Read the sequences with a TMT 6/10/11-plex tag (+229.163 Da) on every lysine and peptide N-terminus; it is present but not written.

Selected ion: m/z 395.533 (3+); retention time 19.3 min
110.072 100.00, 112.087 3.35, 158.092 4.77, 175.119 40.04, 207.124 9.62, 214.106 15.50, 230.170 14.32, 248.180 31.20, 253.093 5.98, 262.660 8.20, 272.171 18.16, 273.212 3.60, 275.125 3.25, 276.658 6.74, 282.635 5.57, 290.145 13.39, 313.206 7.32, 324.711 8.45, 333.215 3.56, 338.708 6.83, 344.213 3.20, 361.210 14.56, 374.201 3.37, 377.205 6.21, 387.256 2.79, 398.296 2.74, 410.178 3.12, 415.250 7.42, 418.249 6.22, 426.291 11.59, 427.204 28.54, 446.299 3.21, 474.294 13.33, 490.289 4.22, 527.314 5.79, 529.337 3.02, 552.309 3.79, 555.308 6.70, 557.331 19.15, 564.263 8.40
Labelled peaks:
y1 +R	175.119
y2 +D	290.145
y3 +H	427.204
y3++	214.106
y4 +H	564.263
y4++	282.635
b1 +M	361.210
b2 +L	474.294
y1-NH3	158.092
y3-NH3	410.178
b3-CH4SO	557.331
a1	333.215
a2	446.299
precursor-CH4SO+++	374.201
int HD	253.093
int HH	275.125
H immonium	110.072
R-NH3 immonium	112.087
intact tag	230.170
Interpretation: MLM(ox)HHDR
How sure: more likely than not, 75%
Lower-ranked matches: M(ox)LMHHDR (less likely, 20%)
The peaks do not settle the modification site.
Observed mass: 1183.577 Da

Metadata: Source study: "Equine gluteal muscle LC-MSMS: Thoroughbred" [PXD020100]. This sample is of Equus caballus origin. Cleaved with trypsin. Instrument for these spectra: Q Exactive HF.